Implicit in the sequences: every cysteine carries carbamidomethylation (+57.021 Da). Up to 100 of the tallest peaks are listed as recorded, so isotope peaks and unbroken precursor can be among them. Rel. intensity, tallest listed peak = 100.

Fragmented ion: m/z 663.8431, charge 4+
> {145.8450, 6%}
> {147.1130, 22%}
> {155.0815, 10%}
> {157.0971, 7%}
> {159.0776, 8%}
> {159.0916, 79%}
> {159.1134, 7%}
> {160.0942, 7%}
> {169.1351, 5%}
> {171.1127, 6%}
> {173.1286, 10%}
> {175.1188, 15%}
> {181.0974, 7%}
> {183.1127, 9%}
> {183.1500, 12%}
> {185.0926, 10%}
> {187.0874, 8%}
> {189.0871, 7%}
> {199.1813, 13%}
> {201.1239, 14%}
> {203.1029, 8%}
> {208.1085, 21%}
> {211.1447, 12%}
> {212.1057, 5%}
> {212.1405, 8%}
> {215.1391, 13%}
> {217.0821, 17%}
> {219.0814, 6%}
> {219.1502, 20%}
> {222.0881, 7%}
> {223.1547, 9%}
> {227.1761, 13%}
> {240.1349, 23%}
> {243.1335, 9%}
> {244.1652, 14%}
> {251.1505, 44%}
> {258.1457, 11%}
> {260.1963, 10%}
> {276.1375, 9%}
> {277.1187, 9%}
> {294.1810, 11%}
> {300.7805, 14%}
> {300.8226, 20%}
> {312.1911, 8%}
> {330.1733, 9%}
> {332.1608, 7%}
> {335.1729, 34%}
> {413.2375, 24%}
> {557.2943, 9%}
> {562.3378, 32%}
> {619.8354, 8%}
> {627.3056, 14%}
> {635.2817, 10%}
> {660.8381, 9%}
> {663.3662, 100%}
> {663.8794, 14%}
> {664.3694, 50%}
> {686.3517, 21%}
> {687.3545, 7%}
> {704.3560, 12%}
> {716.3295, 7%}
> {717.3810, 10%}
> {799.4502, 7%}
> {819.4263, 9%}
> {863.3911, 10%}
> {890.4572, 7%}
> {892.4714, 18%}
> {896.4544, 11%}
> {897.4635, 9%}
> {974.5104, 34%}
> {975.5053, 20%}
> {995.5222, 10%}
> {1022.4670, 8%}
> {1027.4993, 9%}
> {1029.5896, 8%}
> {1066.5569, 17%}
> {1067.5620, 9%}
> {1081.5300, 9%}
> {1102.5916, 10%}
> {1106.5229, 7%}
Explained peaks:
159.0916	imm(W)
974.5104	y9
240.1349	b2-H2O
686.3517	b6-H2O
975.5053	y9 iso1
627.3056	y6
704.3560	b6
258.1457	b2
717.3810	y13++
185.0926	b3-H2O++
1102.5916	y10
660.8381	y12++
243.1335	y2-H2O
557.2943	b5
160.0942	imm(W) iso1
687.3545	b6-H2O iso1
1106.5229	b9
890.4572	b7
ID: EKEVAFWSELLAM[Oxidation]KPLHAGHTEL
Confidence in the match: strong, 90%
Molecular formula: C121H186N30O35S | Theoretical neutral mass: 2651.3418 Da | Precursor mass error: +0.6 ppm | Cleavages seen: 10 of 22 | Protein match: Carboxylesterase 1E (Ces1e, Q63108) | Protein's organism: Rattus norvegicus | Neutral mass: 2651.343 Da | Order not fixed by the main ion series: E1-K2, E3-A5, S8-E9, A12-M13, P15-H17, A18-L23

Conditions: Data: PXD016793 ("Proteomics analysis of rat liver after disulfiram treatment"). The sample under study is from Rattus norvegicus. The sample: strain: Sprague-Dawley; material: liver; treatment: disulfiram; dose: 100 mg/kg body weight; medium: standard diet; time: 12 weeks. Proteins were digested with trypsin. Peptides were fragmented with HCD and the spectra were recorded on Q Exactive.